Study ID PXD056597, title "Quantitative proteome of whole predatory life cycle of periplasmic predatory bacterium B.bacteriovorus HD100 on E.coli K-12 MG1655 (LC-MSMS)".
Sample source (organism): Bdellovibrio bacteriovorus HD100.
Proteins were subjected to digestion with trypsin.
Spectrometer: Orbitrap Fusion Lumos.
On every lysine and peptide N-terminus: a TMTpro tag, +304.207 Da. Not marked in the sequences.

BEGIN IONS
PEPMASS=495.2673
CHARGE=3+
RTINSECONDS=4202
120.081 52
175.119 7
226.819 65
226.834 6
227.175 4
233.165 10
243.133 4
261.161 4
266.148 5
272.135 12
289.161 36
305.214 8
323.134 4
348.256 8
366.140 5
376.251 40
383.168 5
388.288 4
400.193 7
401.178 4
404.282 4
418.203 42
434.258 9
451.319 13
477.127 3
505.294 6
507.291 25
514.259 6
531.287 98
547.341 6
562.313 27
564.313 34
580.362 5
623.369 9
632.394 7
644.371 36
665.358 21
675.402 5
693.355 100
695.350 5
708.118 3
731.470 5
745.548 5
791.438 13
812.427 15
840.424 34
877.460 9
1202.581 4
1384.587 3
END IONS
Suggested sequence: AMGEFIIENR [near certain, 99%]
Chemical formula: C59[13C]7H107N15[15N]2O19S
Monoisotopic mass: 1482.7825 Da
Explained intensity: 74%
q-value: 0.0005
Species: Bdellovibrio bacteriovorus
Stretches of unproven order: none
Annotation: 175.119: y1+, 289.161: y2+, 418.203: y3+, 531.287: y4+, 266.148: y4++, 644.371: y5+, 791.438: y6+, 376.251: b1+, 507.291: b2+, 564.313: b3+, 693.355: b4+, 840.424: b5+, 272.135: y2-NH3+, 400.193: y3-H2O+, 401.178: y3-NH3+, 514.259: y4-NH3+, 348.256: a1+, 665.358: a4+, 812.427: a5+, 227.175: int(II), 233.165: int(FI-CO), 243.133: int(IE), 261.161: int(FI), 120.081: immonium F, 305.214: cleaved tag